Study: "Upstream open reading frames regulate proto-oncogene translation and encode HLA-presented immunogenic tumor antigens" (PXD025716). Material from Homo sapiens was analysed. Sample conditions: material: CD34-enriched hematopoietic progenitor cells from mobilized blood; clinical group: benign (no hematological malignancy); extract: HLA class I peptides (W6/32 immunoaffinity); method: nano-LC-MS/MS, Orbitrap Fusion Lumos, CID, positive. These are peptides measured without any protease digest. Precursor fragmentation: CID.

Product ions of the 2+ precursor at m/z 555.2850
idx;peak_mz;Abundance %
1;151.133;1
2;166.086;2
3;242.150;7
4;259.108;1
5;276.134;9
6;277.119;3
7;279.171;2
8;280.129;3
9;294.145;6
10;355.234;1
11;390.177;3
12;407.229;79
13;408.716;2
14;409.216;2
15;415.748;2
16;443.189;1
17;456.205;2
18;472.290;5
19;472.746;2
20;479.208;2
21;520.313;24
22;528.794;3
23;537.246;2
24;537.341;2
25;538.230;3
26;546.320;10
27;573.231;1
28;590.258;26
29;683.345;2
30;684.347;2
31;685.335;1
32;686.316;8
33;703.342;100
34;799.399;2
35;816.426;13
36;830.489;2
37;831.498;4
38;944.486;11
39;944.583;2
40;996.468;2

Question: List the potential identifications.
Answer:
#1 AEQNFIIQF | probable
#2 ADFQQILQF | outside chance

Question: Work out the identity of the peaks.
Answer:
* 166.086 = y_1
* 242.150 = int. IQ
* 276.134 = y_2-H2O
* 277.119 = y_2-NH3
* 294.145 = y_2
* 355.234 = int. IIQ
* 390.177 = int. QNF
* 407.229 = y_3
* 443.189 = b_4
* 520.313 = y_4
* 573.231 = b_5-NH3
* 590.258 = b_5
* 685.335 = b_6-H2O
* 686.316 = b_6-NH3
* 703.342 = b_6
* 799.399 = b_7-NH3
* 816.426 = b_7
* 944.486 = b_8

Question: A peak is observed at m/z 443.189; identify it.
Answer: The ion b_4 gives the peak at m/z 443.189; it corresponds to the first 4 residues (AEQN), charge 1+.

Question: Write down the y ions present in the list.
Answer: y1, y2, y3 and y4.

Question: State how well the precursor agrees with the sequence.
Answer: A theoretical m/z of 555.2849 puts the error at +0.1 ppm.

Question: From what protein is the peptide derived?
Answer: C-type lectin domain family 4 member D (CLEC4D, Q8WXI8), residues 126 to 134.